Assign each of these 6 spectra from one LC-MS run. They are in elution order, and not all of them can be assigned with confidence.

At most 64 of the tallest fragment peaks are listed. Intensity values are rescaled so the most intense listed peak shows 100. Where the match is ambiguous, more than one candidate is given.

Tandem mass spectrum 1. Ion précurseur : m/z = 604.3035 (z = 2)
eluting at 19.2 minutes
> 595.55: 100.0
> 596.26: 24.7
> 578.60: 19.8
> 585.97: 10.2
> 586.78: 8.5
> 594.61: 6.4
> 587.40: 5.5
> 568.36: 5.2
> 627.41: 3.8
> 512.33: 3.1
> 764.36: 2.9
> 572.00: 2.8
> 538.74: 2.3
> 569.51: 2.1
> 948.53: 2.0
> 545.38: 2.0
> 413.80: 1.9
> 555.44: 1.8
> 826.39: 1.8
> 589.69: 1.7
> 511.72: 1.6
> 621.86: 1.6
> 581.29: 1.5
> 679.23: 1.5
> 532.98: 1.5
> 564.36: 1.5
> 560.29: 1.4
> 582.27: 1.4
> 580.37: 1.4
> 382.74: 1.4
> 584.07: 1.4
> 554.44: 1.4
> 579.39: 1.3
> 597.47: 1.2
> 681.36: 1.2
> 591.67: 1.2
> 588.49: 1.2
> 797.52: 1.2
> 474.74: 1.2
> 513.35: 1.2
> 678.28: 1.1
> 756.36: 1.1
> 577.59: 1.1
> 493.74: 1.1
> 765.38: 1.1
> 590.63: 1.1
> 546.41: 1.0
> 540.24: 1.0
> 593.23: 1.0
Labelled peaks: y4 512.33 | y5 +D 627.41 | y6 +H 764.36 | y8 +AL 948.53 | precursor-H2O++ 595.55 | precursor-NH3++ 596.26 | y4 M+1 513.35 | y6 M+1 765.38
Hits:
- QMALHDTHVR, fairly high, 85%

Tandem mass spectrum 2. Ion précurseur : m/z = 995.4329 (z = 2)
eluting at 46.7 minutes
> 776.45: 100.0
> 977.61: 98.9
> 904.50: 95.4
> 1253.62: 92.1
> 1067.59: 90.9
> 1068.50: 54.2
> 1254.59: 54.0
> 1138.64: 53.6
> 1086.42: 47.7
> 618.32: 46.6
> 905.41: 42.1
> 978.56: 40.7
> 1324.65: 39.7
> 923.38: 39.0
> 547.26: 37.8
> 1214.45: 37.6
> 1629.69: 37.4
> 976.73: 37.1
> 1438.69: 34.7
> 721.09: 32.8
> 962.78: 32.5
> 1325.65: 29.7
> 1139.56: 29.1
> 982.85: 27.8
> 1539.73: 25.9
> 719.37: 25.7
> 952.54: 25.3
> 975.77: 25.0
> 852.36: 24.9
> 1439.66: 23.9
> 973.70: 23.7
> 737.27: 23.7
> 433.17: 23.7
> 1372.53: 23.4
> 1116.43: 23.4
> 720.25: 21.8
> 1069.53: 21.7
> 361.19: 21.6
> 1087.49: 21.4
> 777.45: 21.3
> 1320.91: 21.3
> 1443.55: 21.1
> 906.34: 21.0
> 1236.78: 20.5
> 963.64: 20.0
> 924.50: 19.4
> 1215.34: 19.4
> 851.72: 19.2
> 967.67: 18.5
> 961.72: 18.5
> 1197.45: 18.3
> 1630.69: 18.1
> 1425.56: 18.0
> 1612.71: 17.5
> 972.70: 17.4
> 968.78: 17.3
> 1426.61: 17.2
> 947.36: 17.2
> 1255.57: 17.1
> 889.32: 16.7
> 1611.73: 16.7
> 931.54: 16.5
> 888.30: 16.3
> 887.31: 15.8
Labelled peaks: y3 +SVR 361.19 | y4 +W 547.26 | y5 +A 618.32 | y6 +T 719.37 | y7 +G 776.45 | y8 +Q 904.50 | y9 +Y 1067.59 | y10 +A 1138.64 | y11 +D 1253.62 | y12 +A 1324.65 | y13 +N 1438.69 | y14 +T 1539.73 | b7 737.27 | b8 +D 852.36 | b9 +A 923.38 | b10 +Y 1086.42 | b11 +Q 1214.45 | b13 +GT 1372.53 | b14 +A 1443.55 | b15 +W 1629.69 | b4-H2O 433.17 | b11-NH3 1197.45 | b14-H2O 1425.56 | b15-H2O 1611.73 | y7 M+1 777.45 | y8 M+1 905.41 | b9 M+1 924.50 | y9 M+1 1068.50 | b10 M+1 1087.49 | y10 M+1 1139.56 | b11 M+1 1215.34 | y11 M+1 1254.59 | y12 M+1 1325.65 | y13 M+1 1439.66 | b15-H2O M+1 1612.71 | b15 M+1 1630.69
Hits:
- N[+0.9840]GDYTNADAYQGTAWSVR, high, 98%

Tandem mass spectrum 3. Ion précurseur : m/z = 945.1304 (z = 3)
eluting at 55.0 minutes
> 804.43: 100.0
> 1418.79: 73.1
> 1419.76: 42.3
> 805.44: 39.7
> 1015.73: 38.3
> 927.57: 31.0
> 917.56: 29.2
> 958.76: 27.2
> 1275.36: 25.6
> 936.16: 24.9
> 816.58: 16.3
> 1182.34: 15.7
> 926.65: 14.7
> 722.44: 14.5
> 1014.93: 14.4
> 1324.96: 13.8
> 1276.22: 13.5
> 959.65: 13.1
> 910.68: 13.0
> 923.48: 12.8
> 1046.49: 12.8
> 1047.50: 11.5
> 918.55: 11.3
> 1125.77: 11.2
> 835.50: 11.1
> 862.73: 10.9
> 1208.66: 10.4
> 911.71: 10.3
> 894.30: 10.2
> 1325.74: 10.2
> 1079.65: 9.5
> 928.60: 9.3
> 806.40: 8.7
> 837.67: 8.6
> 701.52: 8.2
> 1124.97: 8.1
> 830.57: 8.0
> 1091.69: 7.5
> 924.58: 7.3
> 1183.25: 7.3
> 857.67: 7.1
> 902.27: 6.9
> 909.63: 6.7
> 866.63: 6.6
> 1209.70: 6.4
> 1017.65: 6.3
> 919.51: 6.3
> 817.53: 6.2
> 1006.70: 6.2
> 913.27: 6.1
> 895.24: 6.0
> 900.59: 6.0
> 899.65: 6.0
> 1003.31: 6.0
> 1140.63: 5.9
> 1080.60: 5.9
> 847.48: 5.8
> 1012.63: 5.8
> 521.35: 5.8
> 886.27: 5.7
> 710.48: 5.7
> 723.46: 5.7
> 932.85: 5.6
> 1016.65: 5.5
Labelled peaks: y4 521.35 | y7 +PAD 804.43 | y8 +I 917.56 | y9 +E 1046.49 | y20++ 1124.97 | y21++ +N 1182.34 | y22++ +W 1275.36 | y23++ +V 1324.96 | b9 1012.63 | b11 +GA 1140.63 | b15++ 837.67 | b16++ +L 894.30 | b18++ +EI 1014.93 | b17++ or y17-H2O++ 958.76 | y7 M+1 805.44 | y8 M+1 918.55
Hits:
- AIVWNGEELGAKFEELEIPADMQDK picked at isotope +1, fairly high, 95%

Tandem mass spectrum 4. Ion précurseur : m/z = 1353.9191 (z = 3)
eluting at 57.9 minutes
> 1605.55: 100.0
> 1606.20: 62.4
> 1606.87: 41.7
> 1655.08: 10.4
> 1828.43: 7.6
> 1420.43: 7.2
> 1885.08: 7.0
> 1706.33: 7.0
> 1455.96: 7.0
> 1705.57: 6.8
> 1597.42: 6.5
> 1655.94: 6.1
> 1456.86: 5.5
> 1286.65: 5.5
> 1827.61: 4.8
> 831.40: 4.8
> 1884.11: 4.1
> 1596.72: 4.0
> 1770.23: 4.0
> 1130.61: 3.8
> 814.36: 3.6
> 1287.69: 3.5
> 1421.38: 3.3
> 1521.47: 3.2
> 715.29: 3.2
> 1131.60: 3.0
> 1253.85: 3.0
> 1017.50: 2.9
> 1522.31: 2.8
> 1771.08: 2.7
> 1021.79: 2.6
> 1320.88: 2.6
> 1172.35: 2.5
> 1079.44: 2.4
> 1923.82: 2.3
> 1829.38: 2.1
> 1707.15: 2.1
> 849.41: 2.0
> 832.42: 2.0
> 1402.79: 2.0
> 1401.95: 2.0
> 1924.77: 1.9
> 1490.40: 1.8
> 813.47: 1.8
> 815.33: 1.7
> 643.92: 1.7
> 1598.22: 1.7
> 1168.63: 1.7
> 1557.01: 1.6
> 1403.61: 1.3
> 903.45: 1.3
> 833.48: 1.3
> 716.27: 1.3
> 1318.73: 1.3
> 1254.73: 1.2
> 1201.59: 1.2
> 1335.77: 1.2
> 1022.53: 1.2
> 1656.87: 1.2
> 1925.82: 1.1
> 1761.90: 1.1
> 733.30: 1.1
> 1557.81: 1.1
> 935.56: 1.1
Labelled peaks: y17++ 1021.79 | y18++ +D 1079.44 | y19++ +W 1172.35 | y27++ 1605.55 | y28++ +V 1655.08 | y30++ +ET 1770.23 | b7 849.41 | b9 +PA 1017.50 | y27-H2O++ 1596.72 | b7-H2O 831.40 | b10-H2O 1130.61 | b7-H2O M+1 832.42
Hits:
- QYIDETVPAMAFGEYWDSC[+57.0215]EYTDGVLN[+0.9840]YNQDAHR picked at isotope +1, medium, 65%
- QYIDETVPAMAFGEYWDSC[+57.0215]EYTDGVLNYN[+0.9840]QDAHR picked at isotope +1, very low, 15%

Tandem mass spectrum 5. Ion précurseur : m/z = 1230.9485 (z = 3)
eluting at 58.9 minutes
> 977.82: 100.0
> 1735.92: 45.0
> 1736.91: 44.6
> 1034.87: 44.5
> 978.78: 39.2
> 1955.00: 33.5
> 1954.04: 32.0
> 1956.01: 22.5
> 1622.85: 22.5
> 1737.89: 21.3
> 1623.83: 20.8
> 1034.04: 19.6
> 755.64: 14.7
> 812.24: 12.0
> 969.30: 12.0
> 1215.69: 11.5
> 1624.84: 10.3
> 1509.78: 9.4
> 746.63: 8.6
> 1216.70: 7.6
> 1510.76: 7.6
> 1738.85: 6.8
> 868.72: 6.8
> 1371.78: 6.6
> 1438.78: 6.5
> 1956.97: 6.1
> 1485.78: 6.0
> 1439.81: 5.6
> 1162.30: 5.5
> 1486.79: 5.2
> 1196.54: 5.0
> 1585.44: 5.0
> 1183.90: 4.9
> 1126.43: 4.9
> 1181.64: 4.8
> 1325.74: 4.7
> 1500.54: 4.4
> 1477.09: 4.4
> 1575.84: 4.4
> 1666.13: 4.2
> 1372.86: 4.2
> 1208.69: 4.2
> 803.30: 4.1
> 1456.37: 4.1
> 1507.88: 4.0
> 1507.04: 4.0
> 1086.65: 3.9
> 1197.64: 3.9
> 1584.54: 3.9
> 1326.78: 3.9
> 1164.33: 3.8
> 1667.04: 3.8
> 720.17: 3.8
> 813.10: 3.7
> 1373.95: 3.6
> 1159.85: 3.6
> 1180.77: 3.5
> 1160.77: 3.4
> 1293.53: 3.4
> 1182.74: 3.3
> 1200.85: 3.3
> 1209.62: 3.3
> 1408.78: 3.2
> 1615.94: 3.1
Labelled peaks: y8 1086.65 | y9 +E 1215.69 | y11 +GV 1371.78 | y12 +N 1485.78 | y16 1954.04 | y16++ 977.82 | y17++ +I 1034.04 | y24++ 1456.37 | y27++ +TAF 1615.94 | b10 1196.54 | b11 +E 1325.74 | b12 +L 1438.78 | b13 +A 1509.78 | b13++ 755.64 | b14 +I 1622.85 | b14++ 812.24 | b15 +I 1735.92 | b15++ 868.72 | b20++ 1159.85 | b27++ 1584.54 | y16-NH3++ 969.30 | b13-H2O++ or y6-NH3 746.63 | y9 M+1 1216.70 | b11 M+1 1326.78 | y11 M+1 1372.86 | b12 M+1 1439.81 | y12 M+1 1486.79 | b13 M+1 1510.76 | b14 M+1 1623.83 | b15 M+1 1736.91 | y16 M+1 1955.00
Hits:
- TEVETAFDRFELAIIPQNENGVEC[+57.0215]YQIYVLK picked at isotope +2, fairly high, 85%

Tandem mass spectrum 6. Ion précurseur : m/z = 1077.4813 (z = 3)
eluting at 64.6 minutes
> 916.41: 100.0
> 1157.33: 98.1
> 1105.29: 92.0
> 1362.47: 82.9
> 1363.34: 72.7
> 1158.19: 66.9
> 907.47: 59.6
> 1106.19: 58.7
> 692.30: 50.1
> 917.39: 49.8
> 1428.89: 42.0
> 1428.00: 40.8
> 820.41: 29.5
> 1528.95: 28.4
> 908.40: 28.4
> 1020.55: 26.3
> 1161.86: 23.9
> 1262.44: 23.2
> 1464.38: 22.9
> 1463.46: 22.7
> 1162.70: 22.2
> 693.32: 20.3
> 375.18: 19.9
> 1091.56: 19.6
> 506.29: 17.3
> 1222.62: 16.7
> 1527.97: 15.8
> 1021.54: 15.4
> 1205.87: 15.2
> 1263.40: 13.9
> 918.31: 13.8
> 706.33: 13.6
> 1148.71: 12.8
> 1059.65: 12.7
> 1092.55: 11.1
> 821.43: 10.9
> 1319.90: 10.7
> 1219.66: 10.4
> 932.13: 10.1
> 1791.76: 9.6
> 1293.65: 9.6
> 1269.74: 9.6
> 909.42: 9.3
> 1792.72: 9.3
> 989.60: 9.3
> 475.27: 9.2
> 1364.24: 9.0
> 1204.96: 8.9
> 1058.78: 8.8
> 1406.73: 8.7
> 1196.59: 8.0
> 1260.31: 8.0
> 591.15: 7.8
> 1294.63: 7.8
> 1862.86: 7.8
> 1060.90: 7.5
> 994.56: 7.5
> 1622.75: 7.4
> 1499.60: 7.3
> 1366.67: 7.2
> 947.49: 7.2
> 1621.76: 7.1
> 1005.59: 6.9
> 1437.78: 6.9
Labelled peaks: y3 +AER 375.18 | y4 +M 506.29 | y5 +W 692.30 | y6 +Q 820.41 | y7 +S 907.47 | y8 +L 1020.55 | y9 +A 1091.56 | y10 +Q 1219.66 | y11 +F 1366.67 | y12 +A 1437.78 | y19++ 1157.33 | y21++ +PL 1262.44 | y22++ +D 1319.90 | y25++ +PDF 1499.60 | b5 591.15 | b6 +D 706.33 | b8 +PL 916.41 | b15 1791.76 | b16 +A 1862.86 | b16++ 932.13 | b17++ +F 1005.59 | b19++ +QA 1105.29 | b20++ +L 1161.86 | b23++ +SQW 1362.47 | b24++ +M 1428.00 | b25++ +A 1463.46 | b26++ +E 1527.97 | b22-H2O++ 1260.31 | y5 M+1 693.32 | y6 M+1 821.43 | y7 M+1 908.40 | b8 M+1 917.39 | y8 M+1 1021.54 | y9 M+1 1092.55 | b15 M+1 1792.72
Hits:
- AC[+57.0215]PDFDPLPC[+57.0215]DQFEVAFQALSQWMAER picked at isotope +2, fairly high, 90%
- AC[+57.0215]PDFDPLPC[+57.0215]DQ[+0.9840]FEVAFQALSQWMAER picked at isotope +1, very low, 5%
The 1 Da shift has two readings: isotope or deamidation.

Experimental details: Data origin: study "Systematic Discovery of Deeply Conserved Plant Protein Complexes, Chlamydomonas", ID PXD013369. The sample was prepared from Chlamydomonas reinhardtii. Native lysis (liquid N2 grinding, freeze-thaw, NP40 buffer, sonication) or CelLytic PN nuclear extraction; SEC (BioSep-SEC-s4000) or mixed-bed ion exchange (PolyWAX-PolyWAX-PolyCAT); trypsin digestion (SP3 or in solution); C18 desalting; 75 min topspeed CID LC-MS/MS on Orbitrap Fusion or Fusion Lumos. Conditions of this sample: run type: fraction series; material: whole cells; fraction: 50. The peptides come from proteins digested with trypsin. Fragmentation: CID. Fragment tolerance: 0.5 m/z.